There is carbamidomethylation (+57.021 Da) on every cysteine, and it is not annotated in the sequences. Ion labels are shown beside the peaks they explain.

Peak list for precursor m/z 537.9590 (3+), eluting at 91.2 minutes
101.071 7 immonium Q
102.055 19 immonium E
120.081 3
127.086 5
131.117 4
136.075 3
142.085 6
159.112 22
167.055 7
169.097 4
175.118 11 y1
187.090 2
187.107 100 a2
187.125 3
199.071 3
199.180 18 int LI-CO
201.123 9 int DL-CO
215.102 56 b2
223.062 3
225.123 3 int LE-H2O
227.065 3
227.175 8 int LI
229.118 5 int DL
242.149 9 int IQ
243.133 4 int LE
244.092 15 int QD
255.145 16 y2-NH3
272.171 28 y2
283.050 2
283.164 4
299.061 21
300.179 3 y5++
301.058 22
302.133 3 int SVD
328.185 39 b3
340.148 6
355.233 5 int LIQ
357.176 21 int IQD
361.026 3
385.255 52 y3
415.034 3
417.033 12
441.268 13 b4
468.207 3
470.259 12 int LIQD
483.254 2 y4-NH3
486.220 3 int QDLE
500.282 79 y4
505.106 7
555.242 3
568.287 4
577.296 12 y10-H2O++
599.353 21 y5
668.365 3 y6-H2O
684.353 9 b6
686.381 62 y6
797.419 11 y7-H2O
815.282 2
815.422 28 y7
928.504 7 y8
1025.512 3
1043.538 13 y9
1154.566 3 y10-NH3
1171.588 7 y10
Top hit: DVLIQDLESVDLPR 0.99
Modifications: none; Formula: C70H118N18O25; Theoretical neutral mass: 1610.8516 Da; Precursor error: +2.2 ppm; Explained intensity: 81%; Measured neutral mass: 1610.855 Da

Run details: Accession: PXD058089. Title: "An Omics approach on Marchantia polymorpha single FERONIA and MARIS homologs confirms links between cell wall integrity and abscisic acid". Taxonomy: Marchantia polymorpha. The sample was digested using trypsin. Fragmentation by HCD; spectra measured on Q Exactive Plus.